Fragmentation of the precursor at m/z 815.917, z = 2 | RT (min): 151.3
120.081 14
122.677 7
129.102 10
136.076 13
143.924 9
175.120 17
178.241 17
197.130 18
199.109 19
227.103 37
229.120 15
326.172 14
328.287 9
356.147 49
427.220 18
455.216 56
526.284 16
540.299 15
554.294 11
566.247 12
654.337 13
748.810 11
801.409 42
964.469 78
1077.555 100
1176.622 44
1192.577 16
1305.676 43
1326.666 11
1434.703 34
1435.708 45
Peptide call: VPEEVLYFNFFAR
Reliability: 0.99
Modifications: none
Share of listed intensity explained: 84%
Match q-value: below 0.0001
Order taken from the database: V1-P2, F10-A12
Assignments: 1077.56 y8, 964.47 y7, 455.22 b4, 356.15 int. PEE, 1435.71 y11 iso1, 1176.62 y9, 1305.68 y10, 801.41 y6, 227.10 int. PE, 1434.70 y11, 199.11 int. PE-CO, 427.22 a4, 197.13 b2, 175.12 y1, 540.30 y4, 229.12 int. EV, 326.17 b3, 120.08 immonium F, 136.08 immonium Y, 654.34 y5

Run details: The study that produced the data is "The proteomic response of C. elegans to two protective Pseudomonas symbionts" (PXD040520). This one is from Caenorhabditis elegans. The study asks how two protective Pseudomonas isolates from the natural C. elegans microbiota change the host proteome. Wild-type worms were raised on peptone-free medium plates with lawns of P. lurida MYb11, P. fluorescens MYb115 or the control E. coli OP50, and were harvested as young adults, with four biological replicates per diet. Sample conditions: material: whole body; genotype: wild type; treatment: Escherichia coli OP50 (control); time: 12 h post L4 (young adult); medium: peptone-free medium plates. Proteins were subjected to digestion with trypsin. Precursors were fragmented using HCD; instrument: Orbitrap Fusion Lumos.